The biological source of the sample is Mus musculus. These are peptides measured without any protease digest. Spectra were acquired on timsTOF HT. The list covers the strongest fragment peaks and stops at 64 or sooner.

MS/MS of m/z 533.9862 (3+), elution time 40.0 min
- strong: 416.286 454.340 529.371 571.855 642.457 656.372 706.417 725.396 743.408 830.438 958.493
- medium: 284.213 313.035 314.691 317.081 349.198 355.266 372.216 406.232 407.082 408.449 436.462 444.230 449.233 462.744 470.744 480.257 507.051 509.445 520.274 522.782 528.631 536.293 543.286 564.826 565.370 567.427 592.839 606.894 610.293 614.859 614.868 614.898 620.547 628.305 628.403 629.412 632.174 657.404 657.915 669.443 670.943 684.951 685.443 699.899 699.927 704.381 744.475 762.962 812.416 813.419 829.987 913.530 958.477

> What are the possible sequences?
AISRDLSSQLLKVLG
Match confidence: 99%

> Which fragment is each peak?
416.286: y4, 454.340: int(LLKV), 470.744: b9-18^2, 529.371: y5, 536.293: b10^2, 543.286: b5, 592.839: b11^2, 642.457: y6, 656.372: b6, 699.899: y13-17^2, 706.417: b13^2, 725.396: b7-18, 743.408: b7, 762.962: b14^2, 812.416: b8-18, 813.419: b8-17, 830.438: b8, 958.493: b9

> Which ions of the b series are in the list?
b5, b6, b7, b8, b9, b10, b11, b13 and b14.

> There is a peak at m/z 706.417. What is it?
It is b13^2 at m/z 706.417: the first 13 residues (AISRDLSSQLLKV), charge 2+.

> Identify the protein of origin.
Cytoplasmic dynein 1 heavy chain 1 (Dync1h1, Q9JHU4), residues 381 to 395.